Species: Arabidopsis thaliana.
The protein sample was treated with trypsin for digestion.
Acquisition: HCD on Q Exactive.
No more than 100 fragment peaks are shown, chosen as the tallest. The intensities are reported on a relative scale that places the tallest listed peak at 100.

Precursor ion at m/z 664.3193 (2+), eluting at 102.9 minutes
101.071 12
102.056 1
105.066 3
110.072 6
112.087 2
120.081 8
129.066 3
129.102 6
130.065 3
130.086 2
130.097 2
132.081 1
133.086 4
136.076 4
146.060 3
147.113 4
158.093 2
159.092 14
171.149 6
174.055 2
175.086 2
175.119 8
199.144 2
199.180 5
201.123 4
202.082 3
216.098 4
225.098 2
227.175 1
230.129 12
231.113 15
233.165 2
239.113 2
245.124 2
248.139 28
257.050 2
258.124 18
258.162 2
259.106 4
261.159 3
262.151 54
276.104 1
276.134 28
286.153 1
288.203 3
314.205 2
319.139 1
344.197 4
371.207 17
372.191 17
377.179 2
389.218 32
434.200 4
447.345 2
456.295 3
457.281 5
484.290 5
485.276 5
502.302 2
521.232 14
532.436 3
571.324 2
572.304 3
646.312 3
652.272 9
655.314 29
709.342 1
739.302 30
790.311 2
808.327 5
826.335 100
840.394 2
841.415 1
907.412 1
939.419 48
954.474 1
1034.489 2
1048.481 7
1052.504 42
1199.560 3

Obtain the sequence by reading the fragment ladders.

Neutral precursor mass: 1326.624 Da, from m/z 664.3193 at charge 2+.

y ladder, read from the C-terminal end, beginning with water plus a proton (19.018):
y1 175.119: +156.101 = R
y2 262.151: +87.032 = S
y3 377.179: +115.028 = D
y4 434.200: +57.021 = G
y5 521.232: +87.032 = S
y6 652.272: +131.040 = M
y7 739.302: +87.030 = S
y8 826.335: +87.033 = S
y9 939.419: +113.084 = L/I
y10 1052.504: +113.085 = L/I
From the final y ion to the full peptide (MH+): 275.13 = tentatively F + Q, or K + M(+15.99), order unknown

The b ions, taken from the N-terminus, build up from a proton (1.007):
b2 276.134: +275.127 = tentatively F + Q, or K + M(+15.99), order unknown
b3 389.218: +113.084 = L/I
b4 502.302: +113.084 = L/I

So far the sequence reads <275.127>LLSSMSGDSR, with masses in place of the unread parts. Read L as L or I.

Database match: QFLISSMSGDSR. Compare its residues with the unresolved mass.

QF accounts for the 275.127 gap (calc. 275.127).
Its calculated mass is 1326.624 Da, and the precursor gives 1326.624.

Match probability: 99%
Annotated peaks:
m/z 826.335: y8
m/z 262.151: y2
m/z 939.419: y9
m/z 1052.504: y10
m/z 389.218: b3
m/z 739.302: y7
m/z 655.314: p-H2O++
m/z 276.134: b2
m/z 248.139: a2
m/z 258.124: b2-H2O
m/z 371.207: b3-H2O
m/z 372.191: b3-NH3
m/z 521.232: y5
m/z 101.071: a1
m/z 652.272: y6
m/z 175.119: y1
m/z 120.081: imm F
m/z 1048.481: b10-H2O
m/z 199.180: int LI-CO
m/z 485.276: b4-NH3
m/z 484.290: b4-H2O
m/z 808.327: y8-H2O
m/z 434.200: y4
m/z 201.123: int IS
m/z 259.106: b2-NH3
m/z 261.159: int FL
m/z 572.304: b5-NH3
m/z 314.205: int LIS
m/z 233.165: int FL-CO
m/z 158.093: y1-NH3
m/z 502.302: b4
m/z 571.324: b5-H2O
m/z 1034.489: y10-H2O
m/z 112.087: imm R-NH3
m/z 245.124: y2-NH3
m/z 377.179: y3
m/z 227.175: int LI